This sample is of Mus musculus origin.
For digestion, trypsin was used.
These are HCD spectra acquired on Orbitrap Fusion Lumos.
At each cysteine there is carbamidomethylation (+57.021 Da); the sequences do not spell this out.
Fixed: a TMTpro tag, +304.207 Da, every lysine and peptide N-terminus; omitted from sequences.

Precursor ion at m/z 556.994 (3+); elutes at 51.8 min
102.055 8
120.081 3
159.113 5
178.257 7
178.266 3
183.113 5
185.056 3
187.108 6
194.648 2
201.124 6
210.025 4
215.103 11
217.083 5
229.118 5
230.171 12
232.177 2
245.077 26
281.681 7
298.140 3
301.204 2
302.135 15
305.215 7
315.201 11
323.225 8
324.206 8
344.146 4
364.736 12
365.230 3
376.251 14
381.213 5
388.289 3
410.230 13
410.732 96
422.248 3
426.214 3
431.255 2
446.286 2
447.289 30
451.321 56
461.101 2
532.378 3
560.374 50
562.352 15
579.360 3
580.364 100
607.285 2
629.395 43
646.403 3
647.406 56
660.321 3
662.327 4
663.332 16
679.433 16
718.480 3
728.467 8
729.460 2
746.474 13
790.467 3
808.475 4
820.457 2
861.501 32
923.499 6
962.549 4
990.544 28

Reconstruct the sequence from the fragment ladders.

The precursor's neutral mass is 1667.960 Da, given m/z 556.994 and charge 3+.

y ladder, read from the C-terminal end, beginning with water plus a proton (19.018):
y1 451.321: +432.303 = K(+304.21)
y2 580.364: +129.043 = E
y3 679.433: +99.069 = V
y4 808.475: +129.042 = E
y5 923.499: +115.024 = D
Subtract the last y ion from the whole peptide (MH+): 745.47 = an unassigned stretch

b series, read from the N-terminus, beginning at a proton (1.007):
b1 376.251: +375.244 = A with the terminal +304.21
b2 447.289: +71.038 = A
b3 560.374: +113.085 = L/I
b4 647.406: +87.032 = S
b5 746.474: +99.068 = V
b6 861.501: +115.027 = D
b7 990.544: +129.043 = E
Delta mass, final b ion to full peptide (MH+ minus water): 660.41 = an unassigned stretch

Matched to AALSVDEVEK, 1667.959 Da calc. The steps do not tell L from I, so the letters chosen there are not shown by the ladders.

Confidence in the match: 99%
Peak labels:
451.321 → y1
580.364 → y2
679.433 → y3
808.475 → y4
923.499 → y5
376.251 → b1
447.289 → b2
560.374 → b3
647.406 → b4
746.474 → b5
861.501 → b6
990.544 → b7
562.352 → y2-H2O
281.681 → y2-H2O^2
790.467 → y4-H2O
629.395 → b4-H2O
728.467 → b5-H2O
532.378 → a3
718.480 → a5
962.549 → a7
159.113 → int. SV-CO
183.113 → int. LS-H2O
187.108 → int. SV
201.124 → int. LS
215.103 → int. VD
217.083 → int. DE-CO
229.118 → int. EV
245.077 → int. DE
302.135 → int. SVD
344.146 → int. VDE
102.055 → immonium E
305.215 → tag ion